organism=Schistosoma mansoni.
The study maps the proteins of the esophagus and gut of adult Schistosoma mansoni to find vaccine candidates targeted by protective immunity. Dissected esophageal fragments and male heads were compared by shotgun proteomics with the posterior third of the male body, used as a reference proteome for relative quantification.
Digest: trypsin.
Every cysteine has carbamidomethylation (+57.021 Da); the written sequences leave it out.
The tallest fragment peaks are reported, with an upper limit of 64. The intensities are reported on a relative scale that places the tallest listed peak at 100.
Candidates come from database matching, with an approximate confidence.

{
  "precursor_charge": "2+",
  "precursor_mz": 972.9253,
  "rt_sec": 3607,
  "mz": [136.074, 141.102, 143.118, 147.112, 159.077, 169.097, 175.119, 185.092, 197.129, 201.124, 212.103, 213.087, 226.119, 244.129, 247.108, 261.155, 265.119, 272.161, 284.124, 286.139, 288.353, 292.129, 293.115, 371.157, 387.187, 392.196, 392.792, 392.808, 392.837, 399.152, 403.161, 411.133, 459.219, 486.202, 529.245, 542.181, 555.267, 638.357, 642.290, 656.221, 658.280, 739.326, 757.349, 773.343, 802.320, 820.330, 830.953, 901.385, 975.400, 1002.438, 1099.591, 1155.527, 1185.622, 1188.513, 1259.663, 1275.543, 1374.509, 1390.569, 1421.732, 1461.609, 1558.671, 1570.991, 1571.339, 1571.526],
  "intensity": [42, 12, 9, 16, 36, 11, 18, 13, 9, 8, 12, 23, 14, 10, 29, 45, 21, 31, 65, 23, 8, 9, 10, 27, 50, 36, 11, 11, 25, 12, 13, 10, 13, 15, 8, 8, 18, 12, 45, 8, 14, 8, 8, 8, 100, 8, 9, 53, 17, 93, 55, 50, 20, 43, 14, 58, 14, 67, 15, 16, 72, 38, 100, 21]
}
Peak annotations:
ion	m/z
imm. Y	136.074
internal PA-CO	141.102
y1	147.112
b2	159.077
internal PA	169.097
internal DP-CO	185.092
internal TV	201.124
internal DP	213.087
y2-NH3	244.129
y2	261.155
b3	272.161
internal DPA	284.124
internal GLD	286.139
internal PADS	371.157
b4	387.187
y3	392.196
internal DPAD	399.152
internal CSY	411.133
y5	642.290
internal PADSWT	658.280
b8-H2O	739.326
y6	802.320
y7	901.385
y8	1002.438
y9	1188.513
y10	1275.543
y12	1461.609
y13	1558.671
Possible peptides:
1. TGLDPADSWTVCSYMNK 99%
Mods: only the fixed ones | Elemental formula: C83H125N21O29S2 | Theoretical neutral mass: 1943.8393 Da | Cleavages seen: 13 of 16 | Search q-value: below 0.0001 | Protein: Signal peptidase complex subunit 2 (A0A3Q0KDE8) | Position in protein: 112-128